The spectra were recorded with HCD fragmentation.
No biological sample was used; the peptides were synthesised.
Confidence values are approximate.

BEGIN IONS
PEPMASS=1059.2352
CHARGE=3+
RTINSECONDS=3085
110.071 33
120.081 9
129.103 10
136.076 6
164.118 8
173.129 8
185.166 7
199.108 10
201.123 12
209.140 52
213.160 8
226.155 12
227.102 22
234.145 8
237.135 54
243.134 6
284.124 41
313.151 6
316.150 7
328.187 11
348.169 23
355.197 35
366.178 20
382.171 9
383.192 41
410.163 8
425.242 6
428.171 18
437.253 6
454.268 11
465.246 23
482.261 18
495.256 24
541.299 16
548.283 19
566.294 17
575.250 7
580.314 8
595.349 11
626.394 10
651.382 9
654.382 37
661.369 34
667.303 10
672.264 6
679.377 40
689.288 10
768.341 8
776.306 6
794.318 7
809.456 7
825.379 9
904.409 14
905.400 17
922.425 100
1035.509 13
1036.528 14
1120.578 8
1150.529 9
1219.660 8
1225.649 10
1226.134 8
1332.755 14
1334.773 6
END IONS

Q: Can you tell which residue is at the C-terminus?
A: Lysine, K.

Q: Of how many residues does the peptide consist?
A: 30 amino acid residues.

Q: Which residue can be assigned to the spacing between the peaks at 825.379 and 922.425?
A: The residue matching the gap of 97.046 is proline (P), residue mass 97.053.

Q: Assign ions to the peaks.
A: 234.145 = y2 +SK; 495.256 = y4 +FN; 667.303 = y6 +GD; 825.379 = y8 +GT; 922.425 = y9 +P; 1035.509 = y10 +I; 1150.529 = y11 +D; 237.135 = b2 +HV; 366.178 = b3 +E; 465.246 = b4 +V; 566.294 = b5 +T; 679.377 = b6 +L; 1219.660 = b11; 1332.755 = b12 +I; 129.103 = y1-18; 904.409 = y9-18; 905.400 = y9-17; 348.169 = b3-18; 548.283 = b5-18; 661.369 = b6-18; 209.140 = a2; 437.253 = a4; 651.382 = a6; 173.129 = int VT-28; 185.166 = int VL-28; 199.108 = int PE-28; 201.123 = int VT; 213.160 = int VL; 226.155 = int PK; 227.102 = int PE; 284.124 = int PEG; 313.151 = int PGTG; 316.150 = int SDL; 328.187 = int VEV; 383.192 = int PEGV; 425.242 = int VDIP; 482.261 = int PEGVV; 541.299 = int PKSDL; 575.250 = int PGTGDF; 654.382 = int PKSDLI; 110.071 = immonium H; 120.081 = immonium F

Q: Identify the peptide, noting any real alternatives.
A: HVEVTLPKSDLIPEGVVLVDIPGTGDFNSK 0.99

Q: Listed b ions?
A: b2, b3, b4, b5, b6, b11 and b12.

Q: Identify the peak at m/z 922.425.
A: The signal at m/z 922.425 corresponds to y9, namely the last 9 residues (PGTGDFNSK), charge 1+.

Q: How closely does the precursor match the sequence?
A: Calculated m/z 1059.2344 implies an error of +0.8 ppm.